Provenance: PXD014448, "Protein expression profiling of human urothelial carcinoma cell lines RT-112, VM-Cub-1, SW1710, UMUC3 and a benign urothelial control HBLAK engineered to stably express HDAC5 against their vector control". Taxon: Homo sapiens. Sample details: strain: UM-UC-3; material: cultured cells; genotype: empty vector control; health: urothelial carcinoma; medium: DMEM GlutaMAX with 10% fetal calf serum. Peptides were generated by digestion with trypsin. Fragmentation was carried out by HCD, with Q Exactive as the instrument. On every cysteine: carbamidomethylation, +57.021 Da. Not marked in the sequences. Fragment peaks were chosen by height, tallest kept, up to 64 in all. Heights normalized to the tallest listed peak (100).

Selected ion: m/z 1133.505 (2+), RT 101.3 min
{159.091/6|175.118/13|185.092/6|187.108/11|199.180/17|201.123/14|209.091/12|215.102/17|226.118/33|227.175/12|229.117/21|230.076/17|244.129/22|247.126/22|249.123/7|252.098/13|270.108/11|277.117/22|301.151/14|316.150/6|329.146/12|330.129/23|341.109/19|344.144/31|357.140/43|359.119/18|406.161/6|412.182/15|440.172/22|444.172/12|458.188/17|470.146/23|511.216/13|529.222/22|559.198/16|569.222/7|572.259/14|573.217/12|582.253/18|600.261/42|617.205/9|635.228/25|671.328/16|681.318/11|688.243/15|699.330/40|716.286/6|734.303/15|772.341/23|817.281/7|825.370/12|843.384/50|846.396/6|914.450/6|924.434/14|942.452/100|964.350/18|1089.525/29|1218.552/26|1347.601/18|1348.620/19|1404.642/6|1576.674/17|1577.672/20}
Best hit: PSGDTAAVFEEGGDVDDLLDMI
How sure: highly likely
PTMs: none
Calculated monoisotopic mass: 2264.9995 Da
Bonds covered: 7 of 21
Organism: Homo sapiens
Precursor neutral mass: 2264.995 Da
Ions assigned:
b2: 185.09
b4: 357.14
b5: 458.19
b6: 529.22
b7: 600.26
b8: 699.33
b9: 846.40
b5-H2O: 440.17
b6-H2O: 511.22
b7-H2O: 582.25
b8-H2O: 681.32
a4: 329.15
internal-TAA-H2O: 226.12
internal-GGD: 230.08
internal-TAA: 244.13
internal-DVD: 330.13
internal-DDL: 344.14
internal-EGGD: 359.12
internal-FEE: 406.16